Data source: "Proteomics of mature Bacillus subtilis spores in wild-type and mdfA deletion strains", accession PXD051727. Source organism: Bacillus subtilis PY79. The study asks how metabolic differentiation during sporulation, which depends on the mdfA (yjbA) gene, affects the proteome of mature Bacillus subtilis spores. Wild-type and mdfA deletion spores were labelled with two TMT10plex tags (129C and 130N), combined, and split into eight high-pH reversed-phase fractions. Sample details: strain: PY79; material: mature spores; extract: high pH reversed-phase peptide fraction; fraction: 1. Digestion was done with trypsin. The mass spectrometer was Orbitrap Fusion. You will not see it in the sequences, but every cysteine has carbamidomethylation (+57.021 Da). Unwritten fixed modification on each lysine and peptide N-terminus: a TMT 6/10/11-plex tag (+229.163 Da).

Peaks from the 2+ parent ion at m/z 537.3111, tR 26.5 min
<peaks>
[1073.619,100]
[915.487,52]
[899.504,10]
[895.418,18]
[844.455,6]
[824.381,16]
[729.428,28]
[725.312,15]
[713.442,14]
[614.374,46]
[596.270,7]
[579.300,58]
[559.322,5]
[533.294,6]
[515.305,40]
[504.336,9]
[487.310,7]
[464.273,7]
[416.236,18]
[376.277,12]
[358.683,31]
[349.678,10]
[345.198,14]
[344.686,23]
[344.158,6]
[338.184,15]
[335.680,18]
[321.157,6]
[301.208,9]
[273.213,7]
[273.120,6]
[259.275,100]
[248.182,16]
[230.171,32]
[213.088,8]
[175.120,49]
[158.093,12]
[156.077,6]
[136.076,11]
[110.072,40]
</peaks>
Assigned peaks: y1 +R at 175.120 | y5 at 559.322 | y7 +AV at 729.428 | b1 +D at 345.198 | b2 +A at 416.236 | b3 +V at 515.305 | b4 +V at 614.374 | b5 +V at 713.442 | b7 +AD at 899.504 | y1-NH3 at 158.093 | y2-NH3 at 273.120 | y3-NH3 at 344.158 | a3 at 487.310 | precursor at 1073.619 | tag ion at 230.171
Proposed peptides:
  DAVVVADR (confidence 99%)
Molecular formula: C43[13C]4H81N12[15N]O15; Theoretical neutral mass: 1072.6080 Da; Mass error: -0.3 ppm; Backbone bonds with an ion: 6 of 7; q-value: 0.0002; Source protein: Surfactin synthase subunit 3 (srfAC, Q08787); Position in protein: 888-895